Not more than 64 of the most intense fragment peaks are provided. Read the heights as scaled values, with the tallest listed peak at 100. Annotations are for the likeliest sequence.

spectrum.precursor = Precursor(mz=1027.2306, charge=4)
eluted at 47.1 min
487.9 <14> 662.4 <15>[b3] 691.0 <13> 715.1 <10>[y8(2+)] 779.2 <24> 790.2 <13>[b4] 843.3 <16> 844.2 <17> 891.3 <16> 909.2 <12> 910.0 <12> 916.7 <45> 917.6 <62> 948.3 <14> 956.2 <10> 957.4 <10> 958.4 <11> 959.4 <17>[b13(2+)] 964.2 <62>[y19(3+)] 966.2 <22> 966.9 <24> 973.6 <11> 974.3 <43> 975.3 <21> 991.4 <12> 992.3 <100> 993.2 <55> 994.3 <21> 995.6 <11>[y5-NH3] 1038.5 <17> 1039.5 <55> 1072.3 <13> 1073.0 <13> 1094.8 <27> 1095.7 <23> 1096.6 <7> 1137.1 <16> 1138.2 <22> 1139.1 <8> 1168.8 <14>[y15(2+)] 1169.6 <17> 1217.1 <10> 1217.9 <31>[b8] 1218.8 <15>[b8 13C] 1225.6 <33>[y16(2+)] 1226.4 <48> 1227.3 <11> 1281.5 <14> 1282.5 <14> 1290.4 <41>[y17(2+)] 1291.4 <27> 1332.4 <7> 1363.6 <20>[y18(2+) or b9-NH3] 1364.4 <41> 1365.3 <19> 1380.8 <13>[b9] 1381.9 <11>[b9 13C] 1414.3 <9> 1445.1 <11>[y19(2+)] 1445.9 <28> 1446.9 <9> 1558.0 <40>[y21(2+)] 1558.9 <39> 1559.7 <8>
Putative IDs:
1. [iTRAQ8plex]-ELDQTTPQYM[Oxidation]ENM[Oxidation]EQVFEQC[Carbamidomethyl]QQFEEK[iTRAQ8plex]R: 99%
Modifications: an iTRAQ 8-plex tag on the N-terminus, oxidation on M10, oxidation on M13, carbamidomethylation on C20 and an iTRAQ 8-plex tag on K26
Molecular formula: C160[13C]14H269N45[15N]2O61S3
Calculated mass: 4104.8965 Da
Error: -0.8 ppm
Intensity explained: 25%
Protein match: Protein kinase C and casein kinase substrate in neurons 2 protein (Pacsin2, Q9QY17)
Location: 214-240
Precursor neutral mass: 4104.893 Da

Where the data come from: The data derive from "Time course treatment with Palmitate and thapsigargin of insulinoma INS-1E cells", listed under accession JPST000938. organism=Rattus rattus. Digested with trypsin. Instrument: LTQ Orbitrap Velos, CID. MS2 resolution: low (0.5 m/z tolerance).